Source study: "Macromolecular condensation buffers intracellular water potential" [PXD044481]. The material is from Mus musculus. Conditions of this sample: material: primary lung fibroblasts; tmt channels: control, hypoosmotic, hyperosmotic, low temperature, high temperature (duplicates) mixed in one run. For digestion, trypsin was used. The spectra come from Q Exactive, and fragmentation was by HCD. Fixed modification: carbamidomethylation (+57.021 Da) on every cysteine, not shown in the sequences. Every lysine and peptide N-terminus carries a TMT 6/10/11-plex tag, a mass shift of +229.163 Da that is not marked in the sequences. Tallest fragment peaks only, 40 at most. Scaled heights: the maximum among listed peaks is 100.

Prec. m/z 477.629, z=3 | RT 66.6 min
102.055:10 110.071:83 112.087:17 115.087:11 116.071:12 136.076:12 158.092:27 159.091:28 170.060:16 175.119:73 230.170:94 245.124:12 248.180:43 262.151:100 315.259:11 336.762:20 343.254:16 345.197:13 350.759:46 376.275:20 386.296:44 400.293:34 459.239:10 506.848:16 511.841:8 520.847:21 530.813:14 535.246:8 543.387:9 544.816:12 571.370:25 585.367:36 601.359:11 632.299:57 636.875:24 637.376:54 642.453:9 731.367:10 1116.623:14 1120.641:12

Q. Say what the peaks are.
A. y1 +R = 175.119, y2 +S = 262.151, y5 +GSE = 535.246, y6 +P = 632.299, y7 +V = 731.367, y8²⁺ +K = 544.816, b1 +L = 343.254, b2²⁺ +K = 350.759, b3²⁺ +V = 400.293, b6²⁺ +PGS = 520.847, b7²⁺ +E = 585.367, y1-NH3 = 158.092, y2-NH3 = 245.124, b6-H2O²⁺ = 511.841, a1 = 315.259, imm(E) = 102.055, imm(R-NH3) = 112.087, tag ion = 230.170

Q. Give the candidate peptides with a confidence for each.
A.
1) LKVPGSESR - confident

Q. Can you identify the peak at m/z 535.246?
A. The m/z 535.246 peak is y5, meaning the last 5 residues (GSESR), charge 1+.

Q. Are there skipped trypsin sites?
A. The count is 1, after K2.